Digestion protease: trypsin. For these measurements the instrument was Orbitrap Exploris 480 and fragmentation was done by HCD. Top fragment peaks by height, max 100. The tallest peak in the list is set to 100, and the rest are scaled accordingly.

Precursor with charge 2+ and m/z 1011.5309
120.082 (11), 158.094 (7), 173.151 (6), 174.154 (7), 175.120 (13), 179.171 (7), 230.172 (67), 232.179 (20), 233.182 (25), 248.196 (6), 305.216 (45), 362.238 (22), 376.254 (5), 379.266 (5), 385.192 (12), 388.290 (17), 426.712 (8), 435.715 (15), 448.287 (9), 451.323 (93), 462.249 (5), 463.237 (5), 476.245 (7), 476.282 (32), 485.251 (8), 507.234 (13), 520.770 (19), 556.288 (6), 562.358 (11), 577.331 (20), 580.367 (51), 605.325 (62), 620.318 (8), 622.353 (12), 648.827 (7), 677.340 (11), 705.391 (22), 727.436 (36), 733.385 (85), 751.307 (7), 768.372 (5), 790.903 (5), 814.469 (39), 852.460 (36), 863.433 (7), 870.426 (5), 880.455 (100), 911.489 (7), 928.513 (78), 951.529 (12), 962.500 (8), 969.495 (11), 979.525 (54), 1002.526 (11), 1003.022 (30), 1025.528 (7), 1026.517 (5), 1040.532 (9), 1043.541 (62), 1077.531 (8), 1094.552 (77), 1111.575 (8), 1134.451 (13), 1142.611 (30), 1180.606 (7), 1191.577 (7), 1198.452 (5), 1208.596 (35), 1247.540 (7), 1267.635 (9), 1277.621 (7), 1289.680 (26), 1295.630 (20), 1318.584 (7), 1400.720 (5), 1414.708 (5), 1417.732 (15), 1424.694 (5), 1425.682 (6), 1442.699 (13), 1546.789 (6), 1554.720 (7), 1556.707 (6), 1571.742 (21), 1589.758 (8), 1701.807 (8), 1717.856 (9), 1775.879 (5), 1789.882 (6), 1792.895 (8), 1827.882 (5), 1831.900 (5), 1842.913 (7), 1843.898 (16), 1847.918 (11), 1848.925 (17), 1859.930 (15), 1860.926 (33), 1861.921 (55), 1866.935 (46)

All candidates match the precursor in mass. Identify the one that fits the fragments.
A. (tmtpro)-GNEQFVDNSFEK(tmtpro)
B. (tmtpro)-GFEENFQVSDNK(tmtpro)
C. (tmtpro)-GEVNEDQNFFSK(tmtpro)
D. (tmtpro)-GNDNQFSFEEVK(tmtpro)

Answer: A
Matched b and y ions by option: 21 for A, 3 for B, 3 for C and 5 for D.

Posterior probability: 99%
Ions assigned:
| m/z | ion |
|---|---|
| 880.455 | b5 |
| 451.323 | y1 |
| 733.385 | b4 |
| 928.513 | y5 |
| 1094.552 | b7 |
| 605.325 | b3 |
| 1043.541 | y6 |
| 979.525 | b6 |
| 580.367 | y2 |
| 305.216 | cleaved tag |
| 814.469 | y4 |
| 852.460 | a5 |
| 727.436 | y3 |
| 1208.596 | b8 |
| 476.282 | b2 |
| 1142.611 | y7 |
| 1003.022 | precursor-NH3 2+ |
| 1289.680 | y8 |
| 705.391 | a4 |
| 362.238 | b1 |
| 1571.742 | b11 |
| 1295.630 | b9 |
| 577.331 | a3 |
| 1417.732 | y9 |
| 1442.699 | b10 |
| 951.529 | a6 |
| 1002.526 | precursor-H2O 2+ |
| 562.358 | y2-H2O |
| 120.082 | Imm-F |
| 448.287 | a2 |
| 1267.635 | a9 |
| 962.500 | b6-NH3 |
| 1077.531 | b7-NH3 |
| 1180.606 | a8 |
| 911.489 | y5-NH3 |
| 1554.720 | b11-NH3 |
| 1277.621 | b9-H2O |
| 863.433 | b5-NH3 |
| 1191.577 | b8-NH3 |
| 1025.528 | y6-H2O |
| 1425.682 | b10-NH3 |
| 1546.789 | y10 |
| 1414.708 | a10 |
| 1424.694 | b10-H2O |
| 1026.517 | y6-NH3 |
| 1400.720 | y9-NH3 |